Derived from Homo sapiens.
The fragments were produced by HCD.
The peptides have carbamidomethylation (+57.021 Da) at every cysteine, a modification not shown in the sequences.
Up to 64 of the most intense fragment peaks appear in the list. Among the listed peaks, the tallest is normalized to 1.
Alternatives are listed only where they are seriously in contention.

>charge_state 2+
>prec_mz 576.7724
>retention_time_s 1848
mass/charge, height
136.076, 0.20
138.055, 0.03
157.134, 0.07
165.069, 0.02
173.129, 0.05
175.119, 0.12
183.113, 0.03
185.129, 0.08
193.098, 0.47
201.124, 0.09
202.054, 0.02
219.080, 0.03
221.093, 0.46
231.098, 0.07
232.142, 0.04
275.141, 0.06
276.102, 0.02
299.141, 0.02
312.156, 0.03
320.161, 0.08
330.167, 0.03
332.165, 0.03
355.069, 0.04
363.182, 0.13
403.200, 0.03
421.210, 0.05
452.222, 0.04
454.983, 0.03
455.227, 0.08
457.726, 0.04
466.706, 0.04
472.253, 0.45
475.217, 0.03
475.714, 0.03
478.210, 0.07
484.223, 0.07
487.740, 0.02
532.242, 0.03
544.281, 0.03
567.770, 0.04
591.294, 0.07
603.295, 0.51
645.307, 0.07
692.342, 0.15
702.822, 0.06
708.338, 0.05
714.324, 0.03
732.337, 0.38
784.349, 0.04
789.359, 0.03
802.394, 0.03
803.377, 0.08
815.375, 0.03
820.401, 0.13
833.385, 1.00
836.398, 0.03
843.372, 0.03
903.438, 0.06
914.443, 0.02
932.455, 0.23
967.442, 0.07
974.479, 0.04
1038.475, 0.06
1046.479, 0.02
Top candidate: GYVTEMPAER, 99%
Modified residues: none
Error: +1.9 ppm
Explained intensity: 70%
Observed mass: 1151.530 Da
Residues the ladder does not order: G1-Y2, P7-E9
Peak assignments: 175.119: y1+; 472.253: y4+; 603.295: y5+; 732.337: y6+; 833.385: y7+; 932.455: y8+; 221.093: b2+; 320.161: b3+; 421.210: b4+; 455.227: y4-NH3+; 714.324: y6-H2O+; 815.375: y7-H2O+; 914.443: y8-H2O+; 457.726: y8-H2O++; 403.200: b4-H2O+; 532.242: b5-H2O+; 193.098: a2+; 567.770: precursor-H2O++; 173.129: int(VT-CO); 183.113: int(VT-H2O); 201.124: int(VT); 231.098: int(TE); 312.156: int(VTE-H2O); 330.167: int(VTE); 136.076: imm Y
Further peaks fit a co-eluting peptide: IAM[Oxidation]QTLDMGR (2+, m/z 576.28): 185.129: b2+; 232.142: y2+; 332.165: b3+; 363.182: y3+; 478.210: y4+; 591.294: y5+; 692.342: y6+; 820.401: y7+; 967.442: y8+; 1038.475: y9+